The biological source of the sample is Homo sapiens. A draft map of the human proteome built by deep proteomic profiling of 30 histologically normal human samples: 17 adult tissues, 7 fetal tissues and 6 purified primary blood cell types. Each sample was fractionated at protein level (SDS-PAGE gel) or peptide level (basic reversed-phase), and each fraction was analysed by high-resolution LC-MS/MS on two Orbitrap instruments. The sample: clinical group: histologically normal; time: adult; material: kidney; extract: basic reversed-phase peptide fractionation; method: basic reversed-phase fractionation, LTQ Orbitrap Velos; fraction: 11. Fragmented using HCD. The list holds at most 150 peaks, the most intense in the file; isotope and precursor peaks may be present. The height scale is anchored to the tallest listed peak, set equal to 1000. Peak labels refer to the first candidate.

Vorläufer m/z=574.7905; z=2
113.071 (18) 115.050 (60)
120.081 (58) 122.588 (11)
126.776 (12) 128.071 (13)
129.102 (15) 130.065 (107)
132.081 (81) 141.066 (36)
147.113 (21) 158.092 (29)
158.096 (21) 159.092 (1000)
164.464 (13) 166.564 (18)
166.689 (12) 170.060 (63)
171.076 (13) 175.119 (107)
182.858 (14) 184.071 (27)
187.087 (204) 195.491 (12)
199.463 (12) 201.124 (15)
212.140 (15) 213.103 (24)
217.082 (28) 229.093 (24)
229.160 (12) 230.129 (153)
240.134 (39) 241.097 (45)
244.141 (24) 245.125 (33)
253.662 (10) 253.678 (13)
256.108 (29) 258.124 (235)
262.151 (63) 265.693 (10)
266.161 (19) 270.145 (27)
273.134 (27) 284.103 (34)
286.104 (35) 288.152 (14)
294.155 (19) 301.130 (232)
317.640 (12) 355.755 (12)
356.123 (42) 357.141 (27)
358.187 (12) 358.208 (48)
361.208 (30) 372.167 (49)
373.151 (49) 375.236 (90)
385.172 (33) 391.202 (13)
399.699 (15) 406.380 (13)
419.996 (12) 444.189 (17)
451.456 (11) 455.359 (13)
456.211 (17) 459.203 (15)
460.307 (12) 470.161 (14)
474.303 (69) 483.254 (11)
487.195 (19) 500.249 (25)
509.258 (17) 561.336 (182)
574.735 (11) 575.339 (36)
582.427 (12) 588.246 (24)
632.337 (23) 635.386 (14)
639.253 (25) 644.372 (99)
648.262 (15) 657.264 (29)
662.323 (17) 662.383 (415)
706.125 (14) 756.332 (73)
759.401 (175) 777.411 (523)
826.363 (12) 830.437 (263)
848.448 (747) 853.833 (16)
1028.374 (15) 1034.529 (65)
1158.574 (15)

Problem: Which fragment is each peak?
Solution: y1 = 175.12, y2 = 262.15, y3 = 375.24, y4 = 474.30, y5 = 561.34, y6 = 662.38, y7 = 777.41, y8 = 848.45, y9 = 1034.53, b1 = 115.05, b2 = 301.13, b3 = 372.17, b4 = 487.20, b5 = 588.25, y1-NH3 = 158.09, y2-H2O = 244.14, y2-NH3 = 245.13, y3-NH3 = 358.21, y6-H2O = 644.37, y7-H2O = 759.40, y8-H2O = 830.44, y9-NH3++ = 509.26, b6-H2O = 657.26, b7-H2O = 756.33, a2 = 273.13, internal LS = 201.12, internal DT = 217.08, internal WA-CO = 230.13, internal WA = 258.12, internal WAD = 373.15, imm. W = 159.09

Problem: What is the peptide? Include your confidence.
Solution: [Carbamyl]-AWADTSVLSR (0.99)

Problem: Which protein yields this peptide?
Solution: Methylmalonate-semialdehyde/malonate-semialdehyde dehydrogenase [acylating], mitochondrial (ALDH6A1, Q02252), residues 92 to 101.

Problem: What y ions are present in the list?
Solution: y1, y2, y3, y4, y5, y6, y7, y8 and y9.